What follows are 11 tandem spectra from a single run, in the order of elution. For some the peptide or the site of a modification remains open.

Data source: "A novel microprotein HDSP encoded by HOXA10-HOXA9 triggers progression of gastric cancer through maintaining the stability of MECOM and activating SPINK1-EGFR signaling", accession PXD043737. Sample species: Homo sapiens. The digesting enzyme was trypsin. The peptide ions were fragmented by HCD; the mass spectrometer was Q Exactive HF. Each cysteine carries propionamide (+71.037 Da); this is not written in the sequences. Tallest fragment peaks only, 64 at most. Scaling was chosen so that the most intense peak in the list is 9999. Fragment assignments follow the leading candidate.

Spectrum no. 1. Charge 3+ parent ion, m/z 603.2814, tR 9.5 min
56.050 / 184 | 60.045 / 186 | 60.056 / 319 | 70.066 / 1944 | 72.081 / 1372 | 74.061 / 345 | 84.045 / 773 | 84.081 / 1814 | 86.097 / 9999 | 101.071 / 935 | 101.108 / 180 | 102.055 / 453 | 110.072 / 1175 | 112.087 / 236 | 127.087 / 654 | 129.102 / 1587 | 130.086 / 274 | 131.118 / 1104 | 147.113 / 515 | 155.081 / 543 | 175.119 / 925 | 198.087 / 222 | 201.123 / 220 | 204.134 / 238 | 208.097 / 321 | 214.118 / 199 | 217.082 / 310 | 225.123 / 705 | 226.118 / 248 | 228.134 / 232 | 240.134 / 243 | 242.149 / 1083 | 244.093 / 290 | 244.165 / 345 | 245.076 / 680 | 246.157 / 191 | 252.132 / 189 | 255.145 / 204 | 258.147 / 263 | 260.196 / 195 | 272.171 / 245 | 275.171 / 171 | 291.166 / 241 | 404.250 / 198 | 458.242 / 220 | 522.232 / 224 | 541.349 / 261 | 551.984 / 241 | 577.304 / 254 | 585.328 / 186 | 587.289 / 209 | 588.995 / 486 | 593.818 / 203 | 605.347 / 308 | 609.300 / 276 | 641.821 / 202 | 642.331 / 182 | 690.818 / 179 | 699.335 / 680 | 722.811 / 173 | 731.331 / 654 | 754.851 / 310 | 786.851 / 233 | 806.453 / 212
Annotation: no ion series assigned
Interpretation: not identified

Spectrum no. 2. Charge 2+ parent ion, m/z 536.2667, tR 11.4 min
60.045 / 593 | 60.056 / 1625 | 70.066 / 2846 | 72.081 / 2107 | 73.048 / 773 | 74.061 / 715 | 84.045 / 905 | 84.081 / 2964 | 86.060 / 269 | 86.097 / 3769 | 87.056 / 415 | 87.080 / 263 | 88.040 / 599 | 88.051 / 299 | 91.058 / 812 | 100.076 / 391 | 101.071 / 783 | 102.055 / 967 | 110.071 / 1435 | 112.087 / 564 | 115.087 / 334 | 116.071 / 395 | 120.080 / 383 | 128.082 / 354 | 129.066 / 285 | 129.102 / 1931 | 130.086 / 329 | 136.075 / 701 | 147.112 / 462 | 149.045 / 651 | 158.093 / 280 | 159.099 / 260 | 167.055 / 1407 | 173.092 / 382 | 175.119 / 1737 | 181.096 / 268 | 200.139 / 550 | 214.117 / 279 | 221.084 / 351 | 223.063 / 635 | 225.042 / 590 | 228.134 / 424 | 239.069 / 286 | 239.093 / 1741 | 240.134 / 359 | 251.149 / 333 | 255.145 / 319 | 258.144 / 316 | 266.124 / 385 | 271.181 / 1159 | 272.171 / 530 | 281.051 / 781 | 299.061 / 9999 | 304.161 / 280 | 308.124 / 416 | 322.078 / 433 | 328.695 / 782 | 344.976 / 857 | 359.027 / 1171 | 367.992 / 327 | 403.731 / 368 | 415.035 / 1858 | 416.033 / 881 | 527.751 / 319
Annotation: no ion series assigned
Interpretation: unidentified

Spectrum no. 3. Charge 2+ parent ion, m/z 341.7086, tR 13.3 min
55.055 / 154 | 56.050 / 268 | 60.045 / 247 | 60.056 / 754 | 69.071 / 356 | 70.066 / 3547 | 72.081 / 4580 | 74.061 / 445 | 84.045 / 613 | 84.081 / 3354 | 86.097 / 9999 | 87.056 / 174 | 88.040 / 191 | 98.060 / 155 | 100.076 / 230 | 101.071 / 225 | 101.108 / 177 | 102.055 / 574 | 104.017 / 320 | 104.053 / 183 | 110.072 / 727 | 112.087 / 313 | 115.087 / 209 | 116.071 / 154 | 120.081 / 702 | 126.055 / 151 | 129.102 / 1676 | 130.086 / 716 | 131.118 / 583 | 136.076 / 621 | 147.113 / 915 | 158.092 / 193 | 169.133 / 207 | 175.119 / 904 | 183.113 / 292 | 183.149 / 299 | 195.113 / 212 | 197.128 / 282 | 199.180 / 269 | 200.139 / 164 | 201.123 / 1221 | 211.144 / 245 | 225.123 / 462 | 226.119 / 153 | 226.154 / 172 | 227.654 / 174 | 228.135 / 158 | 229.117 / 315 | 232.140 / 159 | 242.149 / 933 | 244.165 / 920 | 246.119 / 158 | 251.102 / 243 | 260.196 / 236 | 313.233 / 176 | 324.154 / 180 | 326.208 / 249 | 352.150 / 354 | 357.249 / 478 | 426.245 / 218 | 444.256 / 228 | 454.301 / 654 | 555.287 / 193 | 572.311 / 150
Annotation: no ion series assigned
Interpretation: none found

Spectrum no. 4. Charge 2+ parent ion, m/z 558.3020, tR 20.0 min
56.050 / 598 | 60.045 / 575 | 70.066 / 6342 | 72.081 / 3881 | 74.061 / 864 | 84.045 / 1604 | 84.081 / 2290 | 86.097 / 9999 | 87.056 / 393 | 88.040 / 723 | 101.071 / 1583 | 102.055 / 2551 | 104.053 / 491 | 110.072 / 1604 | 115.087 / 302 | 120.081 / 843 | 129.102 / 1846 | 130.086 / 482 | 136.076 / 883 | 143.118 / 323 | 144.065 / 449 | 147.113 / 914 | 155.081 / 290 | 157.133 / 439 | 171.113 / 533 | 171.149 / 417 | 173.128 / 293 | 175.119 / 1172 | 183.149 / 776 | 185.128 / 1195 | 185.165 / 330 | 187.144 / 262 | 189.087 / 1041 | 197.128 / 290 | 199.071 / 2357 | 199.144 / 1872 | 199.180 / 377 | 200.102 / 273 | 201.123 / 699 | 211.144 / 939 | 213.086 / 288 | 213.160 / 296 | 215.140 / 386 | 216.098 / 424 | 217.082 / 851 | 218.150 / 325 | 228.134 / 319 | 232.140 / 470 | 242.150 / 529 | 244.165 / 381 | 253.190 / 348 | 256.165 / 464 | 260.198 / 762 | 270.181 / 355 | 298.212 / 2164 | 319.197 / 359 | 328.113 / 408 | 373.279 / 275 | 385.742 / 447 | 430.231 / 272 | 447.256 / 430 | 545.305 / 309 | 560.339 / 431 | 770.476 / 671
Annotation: 147.113 y1+ +K; 218.150 y2+ +A; 319.197 y3+ +T; 447.256 y4+ +Q; 560.339 y5+ +I; 770.476 y7+ +PL; 385.742 y7++; 217.082 b2+ +DT; 129.102 y1-H2O+; 130.086 y1-NH3+; 201.123 y2-NH3+; 430.231 y4-NH3+; 199.071 b2-H2O+; 328.113 b3-H2O+; 88.040 a1+; 189.087 a2+; 183.149 PL-CO internal; 211.144 PL internal; 242.150 IQ internal; 70.066 imm(P); 74.061 imm(T); 84.045 imm(E-H2O); 84.081 imm(K-NH3); 86.097 imm(L/I); 101.071 imm(Q); 102.055 imm(E)
Interpretation: DTEPLIQTAK [fairly high, 95%]
Calculated monoisotopic mass: 1114.5870 Da; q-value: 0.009; Protein match: T-complex protein 1 subunit epsilon (CCT5, P48643)

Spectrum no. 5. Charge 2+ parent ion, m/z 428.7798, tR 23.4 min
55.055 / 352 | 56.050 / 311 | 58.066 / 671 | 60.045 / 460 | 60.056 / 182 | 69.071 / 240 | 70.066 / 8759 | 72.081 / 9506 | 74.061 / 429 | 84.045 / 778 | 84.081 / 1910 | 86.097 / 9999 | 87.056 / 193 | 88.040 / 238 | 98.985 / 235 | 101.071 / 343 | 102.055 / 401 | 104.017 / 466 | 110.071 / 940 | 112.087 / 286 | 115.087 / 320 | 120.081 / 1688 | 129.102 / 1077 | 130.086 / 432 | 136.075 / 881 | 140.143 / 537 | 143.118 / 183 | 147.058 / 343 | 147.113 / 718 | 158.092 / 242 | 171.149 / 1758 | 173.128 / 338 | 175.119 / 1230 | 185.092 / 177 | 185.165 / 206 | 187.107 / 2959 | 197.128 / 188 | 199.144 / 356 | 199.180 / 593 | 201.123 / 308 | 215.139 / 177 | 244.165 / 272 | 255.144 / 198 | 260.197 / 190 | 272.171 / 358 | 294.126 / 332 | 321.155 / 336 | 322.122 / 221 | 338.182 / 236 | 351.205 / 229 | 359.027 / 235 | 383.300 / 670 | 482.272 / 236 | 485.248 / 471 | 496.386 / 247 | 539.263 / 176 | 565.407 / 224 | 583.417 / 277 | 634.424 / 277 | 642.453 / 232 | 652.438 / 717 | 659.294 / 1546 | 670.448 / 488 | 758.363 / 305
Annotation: no ion series assigned
Interpretation: no confident match

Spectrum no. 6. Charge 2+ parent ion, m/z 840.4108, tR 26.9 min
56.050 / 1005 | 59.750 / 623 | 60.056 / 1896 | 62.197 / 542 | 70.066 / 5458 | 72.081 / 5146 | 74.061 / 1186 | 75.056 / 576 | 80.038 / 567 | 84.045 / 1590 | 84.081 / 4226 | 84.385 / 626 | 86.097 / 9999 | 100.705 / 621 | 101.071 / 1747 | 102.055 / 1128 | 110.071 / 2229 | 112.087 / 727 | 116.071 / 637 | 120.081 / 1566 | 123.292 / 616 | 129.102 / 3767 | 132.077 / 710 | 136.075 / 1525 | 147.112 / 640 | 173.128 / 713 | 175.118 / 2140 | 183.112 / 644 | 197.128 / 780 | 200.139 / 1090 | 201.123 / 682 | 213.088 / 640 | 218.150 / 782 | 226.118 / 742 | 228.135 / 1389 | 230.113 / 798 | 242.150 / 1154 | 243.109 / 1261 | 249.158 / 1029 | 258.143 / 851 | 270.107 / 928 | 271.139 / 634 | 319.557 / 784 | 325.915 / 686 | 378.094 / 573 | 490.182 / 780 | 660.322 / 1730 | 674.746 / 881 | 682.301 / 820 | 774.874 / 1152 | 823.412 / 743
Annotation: no ion series assigned
Interpretation: unknown

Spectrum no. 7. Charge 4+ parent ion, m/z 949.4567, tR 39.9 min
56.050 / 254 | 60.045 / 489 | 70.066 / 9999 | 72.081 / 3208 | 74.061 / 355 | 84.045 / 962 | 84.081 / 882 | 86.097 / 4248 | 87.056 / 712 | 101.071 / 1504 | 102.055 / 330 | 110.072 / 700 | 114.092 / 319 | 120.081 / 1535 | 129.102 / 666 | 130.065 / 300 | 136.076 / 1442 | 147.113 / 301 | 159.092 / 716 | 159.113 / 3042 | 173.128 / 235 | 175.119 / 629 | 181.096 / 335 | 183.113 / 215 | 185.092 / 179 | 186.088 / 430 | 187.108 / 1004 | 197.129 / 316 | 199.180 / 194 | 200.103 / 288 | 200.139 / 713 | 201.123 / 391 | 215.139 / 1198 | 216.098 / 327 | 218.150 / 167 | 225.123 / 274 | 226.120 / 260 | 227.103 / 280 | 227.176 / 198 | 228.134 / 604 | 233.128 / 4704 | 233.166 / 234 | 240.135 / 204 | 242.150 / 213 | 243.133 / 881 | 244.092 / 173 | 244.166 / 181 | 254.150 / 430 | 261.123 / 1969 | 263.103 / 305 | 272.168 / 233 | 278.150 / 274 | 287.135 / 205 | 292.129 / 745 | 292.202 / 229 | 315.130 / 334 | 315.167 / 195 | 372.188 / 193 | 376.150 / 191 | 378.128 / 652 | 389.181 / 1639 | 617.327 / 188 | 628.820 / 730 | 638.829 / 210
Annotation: no ion series assigned
Interpretation: no reliable match

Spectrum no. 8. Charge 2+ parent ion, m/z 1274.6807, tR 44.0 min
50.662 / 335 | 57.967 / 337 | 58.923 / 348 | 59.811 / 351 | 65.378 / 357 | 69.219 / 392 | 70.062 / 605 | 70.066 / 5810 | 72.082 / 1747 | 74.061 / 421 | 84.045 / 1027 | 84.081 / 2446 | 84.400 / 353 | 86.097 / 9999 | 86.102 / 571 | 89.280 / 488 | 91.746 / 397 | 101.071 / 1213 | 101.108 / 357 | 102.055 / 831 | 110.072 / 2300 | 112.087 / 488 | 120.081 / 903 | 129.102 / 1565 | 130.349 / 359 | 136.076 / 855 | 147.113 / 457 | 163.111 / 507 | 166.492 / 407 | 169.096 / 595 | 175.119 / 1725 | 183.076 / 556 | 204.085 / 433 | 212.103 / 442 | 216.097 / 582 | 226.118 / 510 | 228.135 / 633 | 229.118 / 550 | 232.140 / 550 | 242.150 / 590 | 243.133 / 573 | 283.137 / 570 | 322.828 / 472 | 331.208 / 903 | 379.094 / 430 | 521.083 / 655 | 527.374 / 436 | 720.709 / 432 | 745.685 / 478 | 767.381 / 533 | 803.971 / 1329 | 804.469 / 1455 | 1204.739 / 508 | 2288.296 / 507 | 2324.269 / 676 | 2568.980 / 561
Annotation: no ion series assigned
Interpretation: no reliable match

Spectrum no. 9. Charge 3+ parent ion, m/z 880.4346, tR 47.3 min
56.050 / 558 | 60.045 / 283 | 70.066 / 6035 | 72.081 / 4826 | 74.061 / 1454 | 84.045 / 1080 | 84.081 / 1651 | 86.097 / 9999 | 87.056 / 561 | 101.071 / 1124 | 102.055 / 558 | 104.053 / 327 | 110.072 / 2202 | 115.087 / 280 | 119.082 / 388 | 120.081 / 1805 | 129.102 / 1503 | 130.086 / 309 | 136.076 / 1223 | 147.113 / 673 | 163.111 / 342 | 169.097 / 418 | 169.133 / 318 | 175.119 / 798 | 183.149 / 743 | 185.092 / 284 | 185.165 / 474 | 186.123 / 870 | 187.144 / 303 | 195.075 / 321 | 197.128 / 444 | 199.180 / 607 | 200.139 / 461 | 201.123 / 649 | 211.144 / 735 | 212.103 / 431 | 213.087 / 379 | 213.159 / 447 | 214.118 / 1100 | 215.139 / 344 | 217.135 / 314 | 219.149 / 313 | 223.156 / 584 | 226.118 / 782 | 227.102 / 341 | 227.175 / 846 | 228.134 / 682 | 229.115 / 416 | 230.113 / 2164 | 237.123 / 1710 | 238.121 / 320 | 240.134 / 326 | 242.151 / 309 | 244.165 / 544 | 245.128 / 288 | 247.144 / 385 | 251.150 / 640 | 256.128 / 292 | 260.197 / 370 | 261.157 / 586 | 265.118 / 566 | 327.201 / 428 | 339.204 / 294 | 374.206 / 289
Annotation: no ion series assigned
Interpretation: none found

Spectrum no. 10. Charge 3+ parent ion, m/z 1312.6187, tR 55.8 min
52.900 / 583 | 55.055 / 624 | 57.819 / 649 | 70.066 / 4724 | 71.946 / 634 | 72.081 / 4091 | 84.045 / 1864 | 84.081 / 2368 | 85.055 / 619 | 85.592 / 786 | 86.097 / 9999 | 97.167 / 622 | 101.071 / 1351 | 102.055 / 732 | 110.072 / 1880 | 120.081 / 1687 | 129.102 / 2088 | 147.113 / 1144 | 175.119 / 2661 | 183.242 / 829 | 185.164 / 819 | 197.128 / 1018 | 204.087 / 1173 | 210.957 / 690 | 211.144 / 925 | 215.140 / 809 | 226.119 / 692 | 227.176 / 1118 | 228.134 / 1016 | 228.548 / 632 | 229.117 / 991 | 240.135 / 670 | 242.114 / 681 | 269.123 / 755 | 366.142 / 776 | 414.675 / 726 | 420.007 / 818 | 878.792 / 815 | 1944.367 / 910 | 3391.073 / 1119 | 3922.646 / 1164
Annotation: no ion series assigned
Interpretation: unknown

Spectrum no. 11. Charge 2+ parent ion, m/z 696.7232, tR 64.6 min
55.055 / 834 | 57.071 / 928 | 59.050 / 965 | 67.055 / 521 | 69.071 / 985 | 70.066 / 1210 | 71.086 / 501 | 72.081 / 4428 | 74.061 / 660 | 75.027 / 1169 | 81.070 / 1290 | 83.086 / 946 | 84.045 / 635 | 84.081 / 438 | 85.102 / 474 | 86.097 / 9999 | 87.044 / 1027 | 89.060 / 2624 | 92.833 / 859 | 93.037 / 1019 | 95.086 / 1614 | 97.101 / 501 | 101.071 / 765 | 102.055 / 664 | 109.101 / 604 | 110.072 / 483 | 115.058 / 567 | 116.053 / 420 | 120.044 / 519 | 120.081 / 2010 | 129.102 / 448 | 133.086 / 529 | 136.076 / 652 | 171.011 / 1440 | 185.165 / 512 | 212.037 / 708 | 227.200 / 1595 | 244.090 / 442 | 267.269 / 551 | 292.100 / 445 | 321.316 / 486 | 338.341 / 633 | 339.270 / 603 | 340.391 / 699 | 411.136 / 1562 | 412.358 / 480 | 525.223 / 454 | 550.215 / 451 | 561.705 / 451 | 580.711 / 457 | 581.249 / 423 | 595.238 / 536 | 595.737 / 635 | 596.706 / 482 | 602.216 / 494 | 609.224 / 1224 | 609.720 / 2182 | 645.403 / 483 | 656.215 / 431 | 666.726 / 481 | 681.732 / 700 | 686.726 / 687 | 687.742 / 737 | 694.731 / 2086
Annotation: no ion series assigned
Interpretation: unassigned